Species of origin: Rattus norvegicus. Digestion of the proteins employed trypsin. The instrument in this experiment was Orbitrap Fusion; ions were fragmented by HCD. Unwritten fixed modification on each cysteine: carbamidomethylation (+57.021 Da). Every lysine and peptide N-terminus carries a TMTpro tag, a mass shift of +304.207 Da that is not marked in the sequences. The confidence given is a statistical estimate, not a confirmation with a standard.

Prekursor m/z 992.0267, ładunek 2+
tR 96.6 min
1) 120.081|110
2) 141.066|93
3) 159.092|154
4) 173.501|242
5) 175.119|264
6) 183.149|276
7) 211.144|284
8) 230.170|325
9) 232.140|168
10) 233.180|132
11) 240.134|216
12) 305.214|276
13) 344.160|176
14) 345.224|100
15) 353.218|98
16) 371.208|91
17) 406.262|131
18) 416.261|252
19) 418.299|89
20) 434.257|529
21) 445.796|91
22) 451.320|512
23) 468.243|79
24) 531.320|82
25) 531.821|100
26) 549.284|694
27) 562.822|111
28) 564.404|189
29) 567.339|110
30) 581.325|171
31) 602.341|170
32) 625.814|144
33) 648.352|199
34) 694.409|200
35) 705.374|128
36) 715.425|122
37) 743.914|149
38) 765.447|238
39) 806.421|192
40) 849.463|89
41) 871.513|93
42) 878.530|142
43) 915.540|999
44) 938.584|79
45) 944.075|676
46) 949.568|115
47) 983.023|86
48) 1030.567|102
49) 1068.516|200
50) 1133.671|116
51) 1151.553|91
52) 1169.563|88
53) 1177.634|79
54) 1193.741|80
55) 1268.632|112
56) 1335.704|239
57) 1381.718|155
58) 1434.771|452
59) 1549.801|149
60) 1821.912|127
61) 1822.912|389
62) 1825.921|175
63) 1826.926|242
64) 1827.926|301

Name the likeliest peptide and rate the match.
EDVGTFDTVLWAIGR
Confidence: very strong
Also possible: -

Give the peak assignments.
y1 +R: 175.119
y2 +G: 232.140
y3 +I: 345.224
y4 +A: 416.261
y5 +W: 602.341
y6 +L: 715.425
y8 +TV: 915.540
y9 +D: 1030.567
y10 +F: 1177.634
y12 +GT: 1335.704
y13 +V: 1434.771
y14 +D: 1549.801
b1 +E: 434.257
b2 +D: 549.284
b3 +V: 648.352
b4 +G: 705.374
b5 +T: 806.421
b7 +FD: 1068.516
b8 +T: 1169.563
b9 +V: 1268.632
b10 +L: 1381.718
b8-H2O: 1151.553
a1: 406.262
parent-H2O^2: 983.023
LWA internal: 371.208
imm. F: 120.081
imm. W: 159.092
whole tag: 305.214